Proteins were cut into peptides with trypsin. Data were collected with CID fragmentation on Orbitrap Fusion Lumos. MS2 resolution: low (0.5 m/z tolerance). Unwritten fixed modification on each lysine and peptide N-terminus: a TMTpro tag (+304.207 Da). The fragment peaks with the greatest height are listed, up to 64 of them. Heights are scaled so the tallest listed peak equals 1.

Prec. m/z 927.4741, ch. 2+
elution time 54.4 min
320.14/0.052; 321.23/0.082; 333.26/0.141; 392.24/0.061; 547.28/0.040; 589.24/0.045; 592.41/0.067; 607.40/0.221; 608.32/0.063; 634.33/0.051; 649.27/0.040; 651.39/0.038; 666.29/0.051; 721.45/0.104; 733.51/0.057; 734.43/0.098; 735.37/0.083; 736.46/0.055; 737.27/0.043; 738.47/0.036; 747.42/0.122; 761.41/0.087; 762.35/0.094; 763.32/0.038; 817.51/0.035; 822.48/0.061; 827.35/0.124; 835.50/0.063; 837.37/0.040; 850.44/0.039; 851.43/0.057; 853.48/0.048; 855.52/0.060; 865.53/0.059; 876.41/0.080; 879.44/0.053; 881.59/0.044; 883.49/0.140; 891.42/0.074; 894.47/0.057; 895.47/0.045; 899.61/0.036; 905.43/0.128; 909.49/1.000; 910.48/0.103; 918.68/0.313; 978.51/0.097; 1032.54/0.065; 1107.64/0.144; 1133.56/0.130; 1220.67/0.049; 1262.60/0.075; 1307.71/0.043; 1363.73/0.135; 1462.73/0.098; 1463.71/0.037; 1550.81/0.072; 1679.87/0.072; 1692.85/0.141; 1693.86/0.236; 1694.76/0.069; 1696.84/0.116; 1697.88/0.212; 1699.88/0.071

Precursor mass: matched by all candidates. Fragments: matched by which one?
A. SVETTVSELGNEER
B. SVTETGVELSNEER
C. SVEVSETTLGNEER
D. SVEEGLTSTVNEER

Chosen: B (SVTETGVELSNEER). Count of matched b and y ions: 11 for A, 20 for B, 7 for C and 9 for D.

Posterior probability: 0.99
Assigned peaks: 392.24 = b1+; 547.28 = y4+; 592.41 = b3+; 634.33 = y5+; 721.45 = b4+; 747.42 = y6+; 822.48 = b5+; 851.43 = a6+; 876.41 = y7+; 879.44 = b6+; 918.68 = prec-H2O++; 978.51 = b7+; 1032.54 = y9+; 1107.64 = b8+; 1133.56 = y10+; 1220.67 = b9+; 1262.60 = y11+; 1307.71 = b10+; 1363.73 = y12+; 1462.73 = y13+; 1463.71 = y13+ isotope; 1550.81 = b12+; 1679.87 = b13+